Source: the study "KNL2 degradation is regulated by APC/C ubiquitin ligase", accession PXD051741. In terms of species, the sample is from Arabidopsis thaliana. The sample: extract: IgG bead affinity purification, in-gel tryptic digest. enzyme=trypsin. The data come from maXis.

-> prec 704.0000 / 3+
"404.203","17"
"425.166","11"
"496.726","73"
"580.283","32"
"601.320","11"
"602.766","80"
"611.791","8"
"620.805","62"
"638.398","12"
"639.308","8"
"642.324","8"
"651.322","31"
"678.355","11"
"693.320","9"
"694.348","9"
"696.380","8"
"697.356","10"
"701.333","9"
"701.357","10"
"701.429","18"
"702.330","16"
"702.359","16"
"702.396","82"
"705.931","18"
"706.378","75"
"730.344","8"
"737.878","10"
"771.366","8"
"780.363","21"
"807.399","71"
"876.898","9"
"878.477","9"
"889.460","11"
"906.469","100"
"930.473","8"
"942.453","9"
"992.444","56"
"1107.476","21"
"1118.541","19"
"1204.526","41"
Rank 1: APHGTTLEVPDPDEAGGYQR
Confidence in the match: high
PTMs: none
Monoisotopic mass: 2108.9763 Da
Matched intensity: 57%
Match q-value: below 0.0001
Measured neutral mass: 2108.978 Da
Order not shown by the fragments: A1-L7, P12-D13, G16-R20
Fragment ions:
- b8++, 404.203
- int. PDPD, 425.166
- y9++, 496.726
- y5, 580.283
- y11++, 602.766
- y6, 651.322
- b7, 678.355
- b14++, 730.344
- y7, 780.363
- b8, 807.399
- a9, 878.477
- b9, 906.469
- y9, 992.444
- y10, 1107.476
- b11, 1118.541
- y11, 1204.526